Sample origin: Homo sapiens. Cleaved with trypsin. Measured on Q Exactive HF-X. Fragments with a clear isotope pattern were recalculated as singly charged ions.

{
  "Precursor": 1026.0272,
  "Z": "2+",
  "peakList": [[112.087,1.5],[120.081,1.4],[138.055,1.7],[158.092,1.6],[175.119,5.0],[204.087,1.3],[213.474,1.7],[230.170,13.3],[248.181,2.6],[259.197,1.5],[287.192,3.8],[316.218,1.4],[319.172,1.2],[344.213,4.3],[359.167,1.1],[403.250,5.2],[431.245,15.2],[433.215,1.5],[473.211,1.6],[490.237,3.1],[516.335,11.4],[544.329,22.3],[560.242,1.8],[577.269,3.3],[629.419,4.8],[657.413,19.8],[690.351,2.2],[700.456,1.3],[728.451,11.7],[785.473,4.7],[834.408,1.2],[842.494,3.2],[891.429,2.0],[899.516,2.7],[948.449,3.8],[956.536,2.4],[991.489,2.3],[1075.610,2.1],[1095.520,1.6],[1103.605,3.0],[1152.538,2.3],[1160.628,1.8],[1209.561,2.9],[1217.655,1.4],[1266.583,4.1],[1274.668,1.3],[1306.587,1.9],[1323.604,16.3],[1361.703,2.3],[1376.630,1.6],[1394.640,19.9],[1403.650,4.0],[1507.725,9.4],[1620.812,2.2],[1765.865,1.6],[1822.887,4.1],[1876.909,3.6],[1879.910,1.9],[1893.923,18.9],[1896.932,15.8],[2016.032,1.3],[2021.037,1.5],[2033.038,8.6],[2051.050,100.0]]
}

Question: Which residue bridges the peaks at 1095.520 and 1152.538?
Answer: Subtraction gives 57.018, which matches the residue mass of glycine (G) (57.021).

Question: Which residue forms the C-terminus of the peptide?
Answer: Arginine, written R.

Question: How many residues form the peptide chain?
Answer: 23 residues.

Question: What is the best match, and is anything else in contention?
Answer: (+229.16)-GGSLLAGGGGFGGGSLSGGGGSR, probability 0.99

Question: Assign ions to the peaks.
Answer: [(112.087, "Imm-R-NH3"), (120.081, "Imm-F"), (158.092, "y1-NH3"), (175.119, "y1"), (230.170, "cleaved tag"), (259.197, "a1"), (287.192, "b1"), (316.218, "a2"), (319.172, "y3"), (344.213, "b2"), (359.167, "y4-NH3"), (403.250, "a3"), (431.245, "b3"), (433.215, "y5"), (473.211, "y6-NH3"), (490.237, "y6"), (516.335, "a4"), (544.329, "b4"), (560.242, "y7-NH3"), (577.269, "y7"), (629.419, "a5"), (657.413, "b5"), (690.351, "y8"), (700.456, "a6"), (728.451, "b6"), (785.473, "b7"), (834.408, "y10"), (842.494, "b8"), (891.429, "y11"), (899.516, "b9"), (948.449, "y12"), (956.536, "b10"), (1075.610, "a11"), (1095.520, "y13"), (1103.605, "b11"), (1152.538, "y14"), (1160.628, "b12"), (1209.561, "y15"), (1217.655, "b13"), (1266.583, "y16"), (1274.668, "b14"), (1306.587, "y17-NH3"), (1323.604, "y17"), (1361.703, "b15"), (1376.630, "y18-H2O"), (1394.640, "y18"), (1507.725, "y19"), (1620.812, "y20"), (2051.050, "precursor")]

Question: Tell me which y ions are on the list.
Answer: y1, y3, y5, y6, y7, y8, y10, y11, y12, y13, y14, y15, y16, y17, y18, y19 and y20.

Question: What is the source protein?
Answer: Keratin, type I cytoskeletal 15 (KRT15, P19012), residues 20 to 42.